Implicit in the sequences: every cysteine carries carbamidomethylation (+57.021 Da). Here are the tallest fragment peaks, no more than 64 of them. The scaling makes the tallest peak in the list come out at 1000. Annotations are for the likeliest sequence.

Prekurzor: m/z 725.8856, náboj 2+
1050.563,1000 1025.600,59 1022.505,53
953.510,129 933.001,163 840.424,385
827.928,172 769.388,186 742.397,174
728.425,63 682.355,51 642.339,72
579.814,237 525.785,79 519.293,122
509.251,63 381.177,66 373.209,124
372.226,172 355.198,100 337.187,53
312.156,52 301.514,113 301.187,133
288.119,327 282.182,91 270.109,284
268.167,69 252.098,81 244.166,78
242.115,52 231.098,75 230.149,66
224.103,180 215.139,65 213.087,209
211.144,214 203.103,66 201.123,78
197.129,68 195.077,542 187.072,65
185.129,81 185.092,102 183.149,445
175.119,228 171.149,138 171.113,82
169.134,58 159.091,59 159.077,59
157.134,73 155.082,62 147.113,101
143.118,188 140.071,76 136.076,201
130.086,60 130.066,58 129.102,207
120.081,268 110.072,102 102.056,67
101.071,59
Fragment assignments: 147.113 = y1 +K | 244.166 = y2 +P | 301.187 = y3 +G | 372.226 = y4 +A | 519.293 = y5 +F | 682.355 = y6 +Y | 769.388 = y7 +S | 840.424 = y8 +A | 953.510 = y9 +L | 1050.563 = y10 +P | 525.785 = y10²⁺ | 231.098 = b2 +ET | 288.119 = b3 +G | 129.102 = y1-H2O | 130.086 = y1-NH3 | 355.198 = y4-NH3 | 213.087 = b2-H2O | 270.109 = b3-H2O | 102.056 = a1 | 203.103 = a2 | 143.118 = int(GL-CO) | 155.082 = int(GP) | 157.134 = int(LA-CO) | 159.077 = int(TG) | 171.113 = int(GL) | 183.149 = int(LP-CO) | 185.129 = int(LA) | 211.144 = int(LP) | 268.167 = int(GLP) | 282.182 = int(PLA) | 120.081 = Imm-F | 136.076 = Imm-Y
Matches: {"ETGLPLASYFAGPK": 0.99}
Modifications: none | Formula: C68H103N15O20 | Intensity explained: 62% | Source protein: Glycerol kinase (glpK, A0ABY6I5T2) | Protein's organism: Streptomyces peucetius | Precursor neutral mass: 1449.757 Da

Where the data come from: The sample is from Streptomyces peucetius subsp. caesius. Proteins were subjected to digestion with trypsin. Setup: Q Exactive HF, HCD.